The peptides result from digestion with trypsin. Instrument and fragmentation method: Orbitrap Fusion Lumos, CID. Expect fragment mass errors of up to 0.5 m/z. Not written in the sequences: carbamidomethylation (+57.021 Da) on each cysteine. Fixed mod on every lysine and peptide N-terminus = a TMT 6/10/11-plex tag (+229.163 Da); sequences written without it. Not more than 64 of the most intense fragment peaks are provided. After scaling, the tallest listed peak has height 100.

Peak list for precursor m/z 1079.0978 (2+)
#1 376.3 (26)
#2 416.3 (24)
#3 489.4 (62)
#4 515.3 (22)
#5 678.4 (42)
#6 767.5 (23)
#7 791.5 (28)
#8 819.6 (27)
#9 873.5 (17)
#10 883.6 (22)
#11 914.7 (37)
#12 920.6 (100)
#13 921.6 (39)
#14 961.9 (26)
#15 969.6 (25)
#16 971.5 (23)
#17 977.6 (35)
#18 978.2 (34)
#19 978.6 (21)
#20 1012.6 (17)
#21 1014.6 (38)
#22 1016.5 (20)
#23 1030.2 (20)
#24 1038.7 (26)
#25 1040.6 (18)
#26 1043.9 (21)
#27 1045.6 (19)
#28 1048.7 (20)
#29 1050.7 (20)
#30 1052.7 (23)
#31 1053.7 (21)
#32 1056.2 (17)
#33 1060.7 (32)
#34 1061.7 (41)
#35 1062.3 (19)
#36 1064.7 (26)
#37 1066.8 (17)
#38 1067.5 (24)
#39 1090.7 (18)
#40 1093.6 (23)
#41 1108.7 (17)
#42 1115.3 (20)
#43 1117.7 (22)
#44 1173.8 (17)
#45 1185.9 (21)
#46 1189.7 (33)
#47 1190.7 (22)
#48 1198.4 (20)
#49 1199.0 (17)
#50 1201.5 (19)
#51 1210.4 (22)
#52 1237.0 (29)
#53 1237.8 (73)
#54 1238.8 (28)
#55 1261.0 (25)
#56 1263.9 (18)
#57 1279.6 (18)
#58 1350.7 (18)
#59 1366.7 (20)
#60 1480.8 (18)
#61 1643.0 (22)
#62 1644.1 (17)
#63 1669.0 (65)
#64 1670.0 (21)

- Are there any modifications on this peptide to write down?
  No, none.

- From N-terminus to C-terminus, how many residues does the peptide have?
  Peptide length = 15 residues.

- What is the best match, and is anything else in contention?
    WVYLEGIFTGSADIK (secure, 99%)

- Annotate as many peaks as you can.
  376.3 (y1) | 416.3 (b1) | 489.4 (y2) | 515.3 (b2) | 678.4 (b3) | 791.5 (b4) | 819.6 (y6) | 920.6 (y7 or b5) | 977.6 (b6) | 1067.5 (y8) | 1090.7 (b7) | 1237.8 (y10) | 1238.8 (y10 iso1) | 1366.7 (y11) | 1643.0 (y13) | 1644.1 (y13 iso1) | 1669.0 (b13) | 1670.0 (b13 iso1)

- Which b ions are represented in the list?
  b1, b2, b3, b4, b6, b7 and b13.